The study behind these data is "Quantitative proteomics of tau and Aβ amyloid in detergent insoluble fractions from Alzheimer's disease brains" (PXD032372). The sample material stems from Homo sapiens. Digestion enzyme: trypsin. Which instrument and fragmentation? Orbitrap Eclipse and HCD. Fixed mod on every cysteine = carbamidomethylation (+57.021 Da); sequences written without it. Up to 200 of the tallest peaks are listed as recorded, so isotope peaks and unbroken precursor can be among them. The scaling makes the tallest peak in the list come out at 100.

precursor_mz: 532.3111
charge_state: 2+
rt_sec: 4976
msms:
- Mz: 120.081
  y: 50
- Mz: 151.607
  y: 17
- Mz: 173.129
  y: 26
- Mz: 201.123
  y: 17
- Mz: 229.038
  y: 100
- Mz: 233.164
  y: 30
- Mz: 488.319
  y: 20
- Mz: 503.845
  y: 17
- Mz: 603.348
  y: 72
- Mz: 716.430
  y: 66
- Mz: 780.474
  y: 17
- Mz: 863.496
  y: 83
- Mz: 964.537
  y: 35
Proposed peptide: VTFIDTVLR
Assignment confidence: 0.99
Mods: none
Chemical formula: C49H82N12O14
Cleavages seen: 5 of 8
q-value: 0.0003
Protein match: Autophagy-related protein 2 homolog B (ATG2B, Q96BY7)
Measured neutral mass: 1062.608 Da
Stretches of unproven order: T6-R9
Identified fragments: {"120.081": "imm F", "173.129": "a2", "201.123": "b2", "488.319": "y4", "603.348": "y5", "716.430": "y6", "863.496": "y7", "964.537": "y8"}